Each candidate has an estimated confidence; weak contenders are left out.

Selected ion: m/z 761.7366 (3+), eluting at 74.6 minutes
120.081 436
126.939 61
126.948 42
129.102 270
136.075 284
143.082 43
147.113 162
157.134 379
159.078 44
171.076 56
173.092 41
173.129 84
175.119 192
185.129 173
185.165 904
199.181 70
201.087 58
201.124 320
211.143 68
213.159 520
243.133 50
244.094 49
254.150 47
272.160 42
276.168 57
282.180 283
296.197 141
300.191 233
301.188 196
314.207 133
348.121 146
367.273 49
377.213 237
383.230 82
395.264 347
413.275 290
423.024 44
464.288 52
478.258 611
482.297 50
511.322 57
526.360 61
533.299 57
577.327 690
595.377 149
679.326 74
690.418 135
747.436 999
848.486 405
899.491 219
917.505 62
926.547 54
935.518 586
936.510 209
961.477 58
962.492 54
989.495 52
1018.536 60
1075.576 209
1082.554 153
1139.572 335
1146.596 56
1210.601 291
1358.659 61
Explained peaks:
157.134,int(LA-CO)
159.078,int(TG)
173.092,int(AE-CO)
173.129,int(IS-CO)
175.119,y1
185.129,int(LA)
185.165,a2
201.087,int(AE)
201.124,int(IS)
213.159,b2
254.150,int(SLA-H2O)
272.160,int(SLA)
276.168,y2
282.180,b3-H2O
296.197,int(ISL-H2O)
300.191,b3
314.207,int(ISL)
348.121,int(AEM(+15.99))
377.213,y3
395.264,b4-H2O
413.275,b4
478.258,y4
526.360,b5
577.327,y5
595.377,b6-H2O
679.326,y13^2
690.418,y6
747.436,y7
848.486,y8
917.505,y9-H2O
926.547,b9
935.518,y9
1075.576,y11-CH4SO
1082.554,y10
1139.572,y11
1210.601,y12
Rank 1: VISLLSLAEM(+15.99)AGM(+15.99)STGIVTTTR (0.99)
Mods: oxidation on M10 and oxidation on M13 | Elemental formula: C96H171N25O34S2 | Theoretical neutral mass: 2282.1862 Da | Error: +0.8 ppm | Bond coverage: 17 of 21 | Neutral mass: 2282.188 Da | Residues the ladder does not order: V1-I2, S6-E9

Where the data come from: The sample was digested using trypsin. Frag. method: HCD.